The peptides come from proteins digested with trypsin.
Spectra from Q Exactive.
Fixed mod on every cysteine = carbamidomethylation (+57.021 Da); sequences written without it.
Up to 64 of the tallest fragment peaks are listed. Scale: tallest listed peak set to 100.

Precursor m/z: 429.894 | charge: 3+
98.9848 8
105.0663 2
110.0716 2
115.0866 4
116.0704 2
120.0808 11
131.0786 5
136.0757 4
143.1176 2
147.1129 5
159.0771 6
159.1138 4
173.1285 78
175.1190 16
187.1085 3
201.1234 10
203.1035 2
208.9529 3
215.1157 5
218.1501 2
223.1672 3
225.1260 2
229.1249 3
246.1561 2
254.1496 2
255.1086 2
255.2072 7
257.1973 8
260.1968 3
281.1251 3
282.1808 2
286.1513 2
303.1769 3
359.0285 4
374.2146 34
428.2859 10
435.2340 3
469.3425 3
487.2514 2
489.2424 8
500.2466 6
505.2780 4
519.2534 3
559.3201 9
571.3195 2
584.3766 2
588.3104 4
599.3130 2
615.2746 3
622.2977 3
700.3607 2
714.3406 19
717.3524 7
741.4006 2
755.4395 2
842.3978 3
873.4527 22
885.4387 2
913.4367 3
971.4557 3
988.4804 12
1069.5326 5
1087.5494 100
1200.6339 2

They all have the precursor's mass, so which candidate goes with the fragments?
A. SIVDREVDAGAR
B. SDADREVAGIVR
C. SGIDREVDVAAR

Option A, SIVDREVDAGAR. b and y ions matched to peaks: 14 for A, 2 for B and 3 for C.

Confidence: confident, 99%
Peaks accounted for: 173.1285 a2; 175.1190 y1; 201.1234 b2; 246.1561 y2; 282.1808 b3-H2O; 286.1513 y3-NH3; 303.1769 y3; 374.2146 y4; 489.2424 y5; 500.2466 int(VDRE); 571.3195 b5; 588.3104 y6; 700.3607 b6; 717.3524 y7; 873.4527 y8; 971.4557 y9-NH3; 988.4804 y9; 1069.5326 y10-H2O; 1087.5494 y10; 1200.6339 y11